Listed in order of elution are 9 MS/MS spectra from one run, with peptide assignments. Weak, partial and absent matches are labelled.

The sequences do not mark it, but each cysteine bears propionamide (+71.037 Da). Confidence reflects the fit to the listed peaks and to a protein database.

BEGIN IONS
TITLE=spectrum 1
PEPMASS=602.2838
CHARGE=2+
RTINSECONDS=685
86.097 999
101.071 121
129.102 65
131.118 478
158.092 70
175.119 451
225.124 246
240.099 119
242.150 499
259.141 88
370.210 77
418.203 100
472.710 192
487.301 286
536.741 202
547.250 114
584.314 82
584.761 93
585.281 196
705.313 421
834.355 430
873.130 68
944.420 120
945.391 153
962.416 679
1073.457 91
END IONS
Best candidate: LQQEGTENER, probability 99%
Peak annotations:
86.097	Imm-L/I
101.071	Imm-Q
158.092	y1-NH3
175.119	y1
225.124	b2-NH3
242.150	b2
370.210	b3
418.203	y3
472.710	y8-H2O^2+
536.741	y9-H2O^2+
547.250	y4
705.313	y6
834.355	y7
944.420	y8-H2O
945.391	y8-NH3
962.416	y8
1073.457	y9-NH3

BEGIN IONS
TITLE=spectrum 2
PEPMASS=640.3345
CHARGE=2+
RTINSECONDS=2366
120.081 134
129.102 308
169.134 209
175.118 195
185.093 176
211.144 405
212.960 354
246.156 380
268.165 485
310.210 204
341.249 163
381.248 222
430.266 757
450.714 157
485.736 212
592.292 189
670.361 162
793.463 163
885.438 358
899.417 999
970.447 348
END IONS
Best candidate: LPVAPSGPAEDAR, probability 90%
Peak annotations:
175.118	y1
185.093	int. PS
211.144	b2
246.156	y2
268.165	int. PVA
310.210	b3
381.248	b4
485.736	y10^2+
899.417	y9
970.447	y10

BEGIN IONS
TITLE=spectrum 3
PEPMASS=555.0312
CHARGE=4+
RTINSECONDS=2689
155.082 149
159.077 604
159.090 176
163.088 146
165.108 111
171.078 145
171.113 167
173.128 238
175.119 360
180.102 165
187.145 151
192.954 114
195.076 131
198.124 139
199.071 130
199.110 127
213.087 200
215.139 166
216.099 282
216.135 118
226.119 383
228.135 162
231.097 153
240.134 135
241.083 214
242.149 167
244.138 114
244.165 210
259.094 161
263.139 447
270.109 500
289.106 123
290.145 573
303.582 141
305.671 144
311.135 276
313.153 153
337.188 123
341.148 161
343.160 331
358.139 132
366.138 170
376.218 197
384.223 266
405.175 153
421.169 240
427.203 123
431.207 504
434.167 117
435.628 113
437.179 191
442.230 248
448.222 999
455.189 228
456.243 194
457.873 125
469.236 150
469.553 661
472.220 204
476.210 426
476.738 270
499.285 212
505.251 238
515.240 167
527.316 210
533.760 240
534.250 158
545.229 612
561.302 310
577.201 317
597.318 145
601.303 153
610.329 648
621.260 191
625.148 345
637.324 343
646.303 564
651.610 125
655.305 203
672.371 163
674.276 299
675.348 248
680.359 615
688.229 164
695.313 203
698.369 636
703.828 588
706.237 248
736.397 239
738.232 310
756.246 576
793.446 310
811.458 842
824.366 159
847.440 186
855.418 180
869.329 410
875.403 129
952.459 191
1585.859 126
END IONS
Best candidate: KPEELTIPGDAGGPCAPHTQK, probability 99%
Peak annotations:
180.102	y3-NH3^2+
270.109	int. PGD
305.671	y5^2+
337.188	b3-H2O
341.148	int. PGDA
376.218	y3
455.189	int. PGDAGG
469.553	y14^3+
476.738	y8^2+
505.251	y9^2+
533.760	y10^2+
597.318	b5
610.329	y5
646.303	y13-H2O^2+
655.305	y13^2+
680.359	b6-H2O
695.313	y14-NH3^2+
698.369	b6
703.828	y14^2+
793.446	b7-H2O
811.458	b7
855.418	y7
952.459	y8

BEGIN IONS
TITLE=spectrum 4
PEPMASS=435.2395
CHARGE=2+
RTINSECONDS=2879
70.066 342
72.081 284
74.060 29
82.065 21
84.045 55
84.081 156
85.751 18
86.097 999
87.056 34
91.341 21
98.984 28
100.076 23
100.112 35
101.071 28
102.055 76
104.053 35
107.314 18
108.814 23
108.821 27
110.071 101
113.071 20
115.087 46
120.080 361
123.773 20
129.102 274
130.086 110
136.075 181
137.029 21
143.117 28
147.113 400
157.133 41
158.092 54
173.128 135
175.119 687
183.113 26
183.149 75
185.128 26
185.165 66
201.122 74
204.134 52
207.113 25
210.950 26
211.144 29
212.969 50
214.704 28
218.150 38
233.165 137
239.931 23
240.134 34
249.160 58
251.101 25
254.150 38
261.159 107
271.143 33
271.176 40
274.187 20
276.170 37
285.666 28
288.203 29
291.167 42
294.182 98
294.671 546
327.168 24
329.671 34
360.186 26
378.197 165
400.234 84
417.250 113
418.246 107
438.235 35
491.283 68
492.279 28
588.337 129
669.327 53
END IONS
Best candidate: [Gln->pyro-Glu]-QGLPLSSGK, probability 99%
Peak annotations:
70.066	Imm-P
84.045	a1
84.081	Imm-K-NH3
86.097	Imm-L/I
101.071	Imm-Q
129.102	y1-H2O
130.086	y1-NH3
147.113	y1
173.128	int. LS-CO
183.113	int. LS-H2O
183.149	int. LP-CO
201.122	int. LS
204.134	y2
211.144	int. LP
254.150	a3
285.666	y6-H2O^2+
291.167	y3
294.671	y6^2+
360.186	y4-H2O
378.197	y4
491.283	y5
492.279	b5
588.337	y6

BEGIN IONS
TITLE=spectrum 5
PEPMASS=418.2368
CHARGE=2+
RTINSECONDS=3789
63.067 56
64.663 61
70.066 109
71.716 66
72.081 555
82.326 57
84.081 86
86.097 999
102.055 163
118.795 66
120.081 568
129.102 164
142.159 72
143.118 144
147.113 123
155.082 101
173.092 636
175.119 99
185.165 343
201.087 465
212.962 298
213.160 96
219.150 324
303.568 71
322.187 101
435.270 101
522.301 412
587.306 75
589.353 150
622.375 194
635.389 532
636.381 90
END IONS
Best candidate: AELSLFR, probability 99%
Peak annotations:
86.097	Imm-L/I
102.055	Imm-E
120.081	Imm-F
173.092	a2
175.119	y1
201.087	b2
322.187	y2
435.270	y3
522.301	y4
635.389	y5

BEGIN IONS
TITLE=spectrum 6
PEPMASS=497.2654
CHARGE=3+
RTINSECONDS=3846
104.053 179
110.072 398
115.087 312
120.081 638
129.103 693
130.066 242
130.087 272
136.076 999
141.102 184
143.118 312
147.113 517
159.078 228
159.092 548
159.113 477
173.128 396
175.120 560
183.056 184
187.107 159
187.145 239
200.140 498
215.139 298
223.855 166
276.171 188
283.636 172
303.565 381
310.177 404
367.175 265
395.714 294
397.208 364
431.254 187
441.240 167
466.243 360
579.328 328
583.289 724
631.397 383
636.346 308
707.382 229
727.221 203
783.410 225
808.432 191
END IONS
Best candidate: AASHVLQTVWSYK, probability 99%
Peak annotations:
110.072	Imm-H
115.087	a2
129.103	y1-H2O
130.087	y1-NH3
136.076	Imm-Y
147.113	y1
159.078	int. AS
159.092	Imm-W
283.636	y4-NH3^2+
310.177	y2
367.175	b4
395.714	b8-H2O^2+
397.208	y3
466.243	b5
579.328	b6
583.289	y4
707.382	b7
783.410	y6
808.432	b8

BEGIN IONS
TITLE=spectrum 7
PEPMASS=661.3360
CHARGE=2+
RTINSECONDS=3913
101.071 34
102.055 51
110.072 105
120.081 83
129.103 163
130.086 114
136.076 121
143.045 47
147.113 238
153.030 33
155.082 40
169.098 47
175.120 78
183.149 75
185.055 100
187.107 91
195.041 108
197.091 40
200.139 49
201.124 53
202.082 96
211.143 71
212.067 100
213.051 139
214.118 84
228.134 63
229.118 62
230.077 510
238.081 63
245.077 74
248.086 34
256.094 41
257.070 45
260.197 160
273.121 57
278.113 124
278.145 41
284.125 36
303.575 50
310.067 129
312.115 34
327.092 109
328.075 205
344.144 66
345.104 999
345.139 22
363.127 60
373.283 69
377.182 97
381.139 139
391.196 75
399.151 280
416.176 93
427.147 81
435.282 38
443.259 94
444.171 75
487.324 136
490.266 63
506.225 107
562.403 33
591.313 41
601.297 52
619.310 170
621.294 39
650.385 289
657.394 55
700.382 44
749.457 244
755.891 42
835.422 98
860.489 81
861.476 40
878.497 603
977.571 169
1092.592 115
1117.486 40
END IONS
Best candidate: DNDVEVYNIIK, probability 99%
Peak annotations:
102.055	Imm-E
129.103	y1-H2O
130.086	y1-NH3
136.076	Imm-Y
147.113	y1
200.139	int. NI-CO
201.124	int. VE-CO
202.082	a2
212.067	b2-H2O
213.051	b2-NH3
228.134	int. NI
229.118	int. VE
230.077	b2
260.197	y2
278.113	int. YN
327.092	b3-H2O
328.075	b3-NH3
344.144	int. DVE
345.104	b3
373.283	y3
377.182	int. VYN
391.196	int. YNI
416.176	a4
427.147	b4-NH3
444.171	b4
487.324	y4
490.266	int. VYNI
506.225	int. EVYN
650.385	y5
749.457	y6
860.489	y7-H2O
861.476	y7-NH3
878.497	y7
977.571	y8
1092.592	y9

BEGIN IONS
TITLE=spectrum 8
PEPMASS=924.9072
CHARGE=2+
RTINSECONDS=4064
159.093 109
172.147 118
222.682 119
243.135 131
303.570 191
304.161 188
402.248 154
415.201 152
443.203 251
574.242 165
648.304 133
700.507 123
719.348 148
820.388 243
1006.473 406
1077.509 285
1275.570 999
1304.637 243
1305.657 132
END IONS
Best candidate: GGWAAMPEVSTDDLDER, probability 60%
Peak annotations:
159.093	Imm-W
304.161	y2
443.203	b5
574.242	b6
1275.570	y11

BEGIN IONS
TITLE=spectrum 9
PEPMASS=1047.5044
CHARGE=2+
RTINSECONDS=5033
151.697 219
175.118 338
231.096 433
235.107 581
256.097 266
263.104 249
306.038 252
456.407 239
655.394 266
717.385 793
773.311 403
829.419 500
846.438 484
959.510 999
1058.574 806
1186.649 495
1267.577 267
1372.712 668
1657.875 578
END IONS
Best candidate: DFSSPSTWQVLEGAEATLR, probability 90%
Peak annotations:
175.118	y1
235.107	a2
263.104	b2
717.385	y7
829.419	y15^2+
846.438	y8
959.510	y9
1058.574	y10
1186.649	y11
1372.712	y12
1657.875	y15

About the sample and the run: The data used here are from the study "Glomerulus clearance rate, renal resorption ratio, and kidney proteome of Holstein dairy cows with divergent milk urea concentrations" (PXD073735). The sample comes from Bos taurus. Conditions of this sample: strain: German Holstein; material: kidney cortex and medulla; medium: total mixed ration, 15% crude protein. The peptides result from digestion with trypsin. Tandem mass spectra were obtained on Q Exactive HF.